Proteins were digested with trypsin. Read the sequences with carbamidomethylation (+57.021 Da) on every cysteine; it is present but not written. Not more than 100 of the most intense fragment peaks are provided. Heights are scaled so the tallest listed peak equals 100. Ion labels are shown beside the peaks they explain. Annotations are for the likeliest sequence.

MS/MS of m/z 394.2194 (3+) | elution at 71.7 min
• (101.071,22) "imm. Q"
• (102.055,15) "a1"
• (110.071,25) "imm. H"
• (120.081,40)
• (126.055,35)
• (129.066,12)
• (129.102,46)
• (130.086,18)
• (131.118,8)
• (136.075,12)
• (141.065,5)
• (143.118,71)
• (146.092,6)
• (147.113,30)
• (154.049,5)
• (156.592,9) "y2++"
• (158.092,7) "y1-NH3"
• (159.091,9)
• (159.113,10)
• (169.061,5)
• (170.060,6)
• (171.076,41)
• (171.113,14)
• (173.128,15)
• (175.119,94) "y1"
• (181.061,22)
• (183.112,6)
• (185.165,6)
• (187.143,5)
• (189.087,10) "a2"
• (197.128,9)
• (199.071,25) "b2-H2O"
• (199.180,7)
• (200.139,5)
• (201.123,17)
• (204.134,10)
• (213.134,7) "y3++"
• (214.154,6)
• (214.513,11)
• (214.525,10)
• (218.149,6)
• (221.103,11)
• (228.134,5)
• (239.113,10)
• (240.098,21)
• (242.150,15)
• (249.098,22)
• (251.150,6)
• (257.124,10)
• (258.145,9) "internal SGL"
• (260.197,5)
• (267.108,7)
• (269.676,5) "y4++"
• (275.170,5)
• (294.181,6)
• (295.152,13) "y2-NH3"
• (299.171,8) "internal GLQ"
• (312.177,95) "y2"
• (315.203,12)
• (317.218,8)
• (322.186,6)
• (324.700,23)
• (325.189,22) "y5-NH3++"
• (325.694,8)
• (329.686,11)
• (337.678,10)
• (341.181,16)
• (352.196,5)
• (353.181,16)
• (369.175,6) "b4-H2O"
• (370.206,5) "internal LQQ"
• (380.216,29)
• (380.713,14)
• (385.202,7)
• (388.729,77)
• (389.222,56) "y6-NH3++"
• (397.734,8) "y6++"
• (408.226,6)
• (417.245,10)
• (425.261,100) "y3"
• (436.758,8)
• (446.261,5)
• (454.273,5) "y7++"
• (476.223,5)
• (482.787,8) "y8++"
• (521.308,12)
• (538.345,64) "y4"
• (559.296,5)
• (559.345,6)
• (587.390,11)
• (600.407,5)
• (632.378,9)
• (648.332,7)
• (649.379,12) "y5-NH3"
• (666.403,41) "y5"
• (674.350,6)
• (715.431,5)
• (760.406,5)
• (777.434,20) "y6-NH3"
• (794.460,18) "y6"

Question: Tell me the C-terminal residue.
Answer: Arginine (R).

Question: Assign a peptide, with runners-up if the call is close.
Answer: ESGLQQIIHR [very strong]

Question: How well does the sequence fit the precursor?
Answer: Calc. m/z 394.2193, error +0.3 ppm.

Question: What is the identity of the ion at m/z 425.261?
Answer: The peak at m/z 425.261 is y3: the last 3 residues (IHR), charge 1+.

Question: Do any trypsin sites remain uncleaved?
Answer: The peptide contains none.